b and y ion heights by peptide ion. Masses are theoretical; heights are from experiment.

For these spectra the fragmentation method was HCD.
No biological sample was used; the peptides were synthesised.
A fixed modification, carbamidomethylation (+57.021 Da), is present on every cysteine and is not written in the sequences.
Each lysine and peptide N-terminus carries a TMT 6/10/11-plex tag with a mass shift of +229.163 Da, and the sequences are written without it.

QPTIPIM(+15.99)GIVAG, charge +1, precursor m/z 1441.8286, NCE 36
358.229  0.54 [b1]
556.329  0.43 [b3]
669.413  1.00 [b4]
766.466  0.04 [b5]
773.423  0.17 [y8]
879.550  0.17 [b6]
1026.586  0.06 [b7]
1083.607  0.03 [b8]
1084.607  0.04 [y11]
1196.691  0.06 [b9]
1295.760  0.04 [b10]
1366.797  0.04 [b11]

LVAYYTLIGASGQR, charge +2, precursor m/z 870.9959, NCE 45
175.119  0.31 [y1]
303.178  0.06 [y2]
343.254  1.00 [b1]
360.199  0.17 [y3]
442.323  0.53 [b2]
447.231  0.05 [y4]
513.360  0.43 [b3]
518.268  0.03 [y5]
575.290  0.08 [y6]
676.423  0.23 [b4]
688.374  0.04 [y7]
801.458  0.03 [y8]
839.486  0.09 [b5]
902.505  0.03 [y9]
940.534  0.06 [b6]
1065.569  0.02 [y10]
1228.632  0.01 [y11]
1299.669  0.02 [y12]

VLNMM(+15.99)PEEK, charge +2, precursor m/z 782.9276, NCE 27
329.239  0.98 [b1]
376.276  0.49 [y1]
439.728  0.02 [y5++]
442.323  0.59 [b2]
505.248  0.01 [y6++]
505.318  0.30 [y2]
556.366  0.42 [b3]
618.812  0.02 [y8++]
634.361  0.03 [y3]
687.406  0.39 [b4]
731.414  1.00 [y4]
834.442  0.29 [b5]
878.449  0.10 [y5]
1009.490  0.08 [y6]
1060.537  0.11 [b7]
1123.532  0.09 [y7]
1189.579  0.05 [b8]
1236.617  0.10 [y8]

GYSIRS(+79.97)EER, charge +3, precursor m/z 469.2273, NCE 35
175.119  0.97 [y1]
287.192  0.08 [b1]
304.162  1.00 [y2]
378.655  0.03 [y5++]
403.740  0.47 [b5++]
433.204  0.22 [y3]
435.197  0.04 [y6++]
450.255  0.38 [b2]
487.239  0.11 [b6++]
537.287  0.88 [b3]
551.760  0.06 [b7++]
600.203  0.05 [y4]
616.281  0.22 [b8++]
650.371  0.15 [b4]

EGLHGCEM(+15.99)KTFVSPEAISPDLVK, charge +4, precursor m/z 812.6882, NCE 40
333.692  0.09 [b4++]
359.213  0.08 [b1]
362.203  0.07 [b5++]
376.276  1.00 [y1]
400.758  0.11 [y5++]
416.234  0.08 [b2]
442.218  0.07 [b6++]
444.274  0.02 [y6++]
475.344  0.67 [y2]
506.260  0.10 [b9+++]
506.740  0.08 [b7++]
529.318  0.26 [b3]
539.943  0.15 [b10+++]
588.428  0.59 [y3]
588.965  0.20 [b11+++]
621.988  0.16 [b12+++]
650.999  0.13 [b13+++]
666.377  0.20 [b4]
683.350  0.04 [b14+++]
703.455  0.41 [y4]
723.399  0.05 [b5]
726.364  0.08 [b15+++]
750.043  0.02 [b16+++]
758.886  0.05 [b9++]
800.508  0.81 [y5]
809.410  0.07 [b10++]
842.451  0.03 [y18+++]
882.944  0.16 [b11++]
883.429  0.16 [b6]
887.540  0.33 [y6]
932.479  0.14 [b12++]
975.995  0.14 [b13++]
1000.624  0.04 [y7]
1012.472  0.06 [b7]
1089.042  0.10 [b15++]
1124.561  0.07 [b16++]

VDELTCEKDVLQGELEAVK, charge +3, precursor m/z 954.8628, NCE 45
329.239  0.36 [b1]
376.276  0.93 [y1]
444.266  1.00 [b2]
475.344  0.29 [y2]
546.381  0.34 [y3]
573.308  0.77 [b3]
675.424  0.13 [y4]
686.392  0.33 [b4]
717.389  0.08 [b8++]
774.903  0.74 [b9++]
787.440  0.17 [b5]
788.508  0.09 [y5]
824.437  0.08 [b10++]
880.979  0.05 [b11++]
917.551  0.02 [y6]
945.008  0.03 [b12++]
947.471  0.10 [b6]
973.519  0.04 [b13++]
974.572  0.12 [y7]
1038.040  0.04 [b14++]
1076.513  0.15 [b7]
1215.715  0.02 [y9]
1548.798  0.03 [b9]

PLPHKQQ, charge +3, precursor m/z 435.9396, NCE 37
147.076  0.05 [y1]
275.135  0.02 [y2]
337.713  0.15 [b4++]
385.230  0.05 [y4++]
433.756  0.08 [y5++]
440.307  1.00 [b2]
490.298  0.02 [y6++]
516.342  0.14 [b5++]
537.360  0.11 [b3]
632.393  0.19 [y3]
674.419  0.05 [b4]
769.452  0.06 [y4]
866.505  0.05 [y5]

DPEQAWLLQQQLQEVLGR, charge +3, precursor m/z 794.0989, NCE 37
175.119  0.12 [y1]
232.140  0.26 [y2]
345.197  0.08 [b1]
345.224  0.10 [y3]
444.293  0.20 [y4]
571.292  0.13 [b3]
573.336  0.12 [y5]
699.351  0.32 [b4]
701.394  0.20 [y6]
770.388  1.00 [b5]
814.478  0.23 [y7]
942.537  0.22 [y8]
956.468  0.37 [b6]
1069.552  0.19 [b7]
1070.595  0.30 [y9]
1182.636  0.14 [b8]
1198.654  0.18 [y10]
1311.738  0.14 [y11]

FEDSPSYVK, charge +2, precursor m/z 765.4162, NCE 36
376.276  0.47 [y1]
377.239  0.18 [b1]
475.344  0.20 [y2]
506.281  0.19 [b2]
621.308  1.00 [b3]
638.407  0.11 [y3]
708.340  0.29 [b4]
725.440  0.06 [y4]
805.393  0.02 [b5]
822.492  0.39 [y5]
892.425  0.12 [b6]
909.524  0.65 [y6]
1024.551  0.14 [y7]
1055.488  0.18 [b7]
1153.594  0.14 [y8]
1154.557  0.18 [b8]

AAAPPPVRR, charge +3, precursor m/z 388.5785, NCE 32
175.119  0.47 [y1]
301.207  0.05 [b1]
312.701  0.07 [y5++]
361.227  0.12 [y6++]
372.244  0.20 [b2]
430.288  0.03 [y3]
432.264  0.03 [y8++]
443.282  1.00 [b3]
495.308  0.03 [b8++]
527.341  0.22 [y4]
624.394  0.17 [y5]
721.447  0.07 [y6]

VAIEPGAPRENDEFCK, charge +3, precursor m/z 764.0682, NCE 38
268.657  0.01 [y2++]
329.239  0.95 [b1]
376.276  0.37 [y1]
400.276  1.00 [b2]
513.360  0.58 [b3]
536.306  0.28 [y2]
560.837  0.08 [b9++]
625.359  0.05 [b10++]
642.402  0.98 [b4]
682.380  0.04 [b11++]
683.375  0.25 [y3]
712.346  0.12 [y9++]
739.894  0.42 [b12++]
747.864  0.04 [y10++]
776.375  0.02 [y11++]
796.477  0.17 [b6]
804.415  0.07 [b13++]
812.417  0.35 [y4]
824.901  0.82 [y12++]
867.514  0.20 [b7]
877.949  0.02 [b14++]
889.422  0.10 [y13++]
927.444  0.07 [y5]
945.964  0.11 [y14++]
957.964  0.02 [b15++]
981.483  0.29 [y15++]
1041.487  0.06 [y6]
1170.530  0.05 [y7]
1648.795  0.01 [y12]